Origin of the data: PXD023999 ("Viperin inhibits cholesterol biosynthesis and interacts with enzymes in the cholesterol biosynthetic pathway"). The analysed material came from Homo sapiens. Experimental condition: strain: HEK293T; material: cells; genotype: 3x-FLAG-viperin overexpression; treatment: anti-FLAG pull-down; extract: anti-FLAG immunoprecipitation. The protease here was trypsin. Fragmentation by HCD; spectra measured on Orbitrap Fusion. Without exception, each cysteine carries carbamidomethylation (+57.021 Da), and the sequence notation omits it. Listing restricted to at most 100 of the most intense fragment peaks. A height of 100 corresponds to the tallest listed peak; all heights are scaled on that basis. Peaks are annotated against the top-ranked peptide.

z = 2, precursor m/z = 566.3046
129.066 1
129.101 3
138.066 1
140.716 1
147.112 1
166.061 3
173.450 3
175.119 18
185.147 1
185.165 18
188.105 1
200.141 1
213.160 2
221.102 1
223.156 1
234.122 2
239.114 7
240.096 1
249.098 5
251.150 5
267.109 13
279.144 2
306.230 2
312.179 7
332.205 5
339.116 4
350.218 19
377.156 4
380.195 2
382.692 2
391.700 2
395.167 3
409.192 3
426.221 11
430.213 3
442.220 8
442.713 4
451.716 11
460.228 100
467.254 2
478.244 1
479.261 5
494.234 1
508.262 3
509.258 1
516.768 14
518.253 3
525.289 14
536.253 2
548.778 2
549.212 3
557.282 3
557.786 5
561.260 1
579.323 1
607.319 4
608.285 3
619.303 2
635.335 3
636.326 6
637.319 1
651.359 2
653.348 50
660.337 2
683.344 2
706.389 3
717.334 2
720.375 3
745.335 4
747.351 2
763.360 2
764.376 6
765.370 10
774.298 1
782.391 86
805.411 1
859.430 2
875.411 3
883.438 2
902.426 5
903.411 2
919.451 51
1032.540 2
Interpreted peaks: 175.119 is y1 +R, 312.179 is y2 +H, 426.221 is y3 +N, 525.289 is y4 +V, 653.348 is y5 +Q, 782.391 is y6 +E, 391.700 is y6(2+), 919.451 is y7 +H, 460.228 is y7(2+), 1032.540 is y8 +I, 516.768 is y8(2+), 213.160 is b2 +VI, 350.218 is b3 +H, 479.261 is b4 +E, 607.319 is b5 +Q, 706.389 is b6 +V, 409.192 is y3-NH3, 508.262 is y4-NH3, 636.326 is y5-NH3, 764.376 is y6-H2O, 765.370 is y6-NH3, 382.692 is y6-H2O(2+), 902.426 is y7-NH3, 451.716 is y7-NH3(2+), 332.205 is b3-H2O, 185.165 is a2, 579.323 is a5, 557.786 is precursor-NH3(2+), 223.156 is internal IH-CO, 239.114 is internal HE-CO, 249.098 is internal HE-H2O, 251.150 is internal IH, 267.109 is internal HE, 377.156 is internal HEQ-H2O, 380.195 is internal IHE, 395.167 is internal HEQ, 494.234 is internal HEQV
Candidate: VIHEQVNHR
How sure: 99%
Next best: n/a
Modified residues: none
Calculated monoisotopic mass: 1130.5945 Da
Bond coverage: 8 of 8
From protein: DNA topoisomerase 2-alpha (TOP2A, P11388)
Taxon: Homo sapiens
Precursor neutral mass: 1130.595 Da
Residues the ladder does not order: none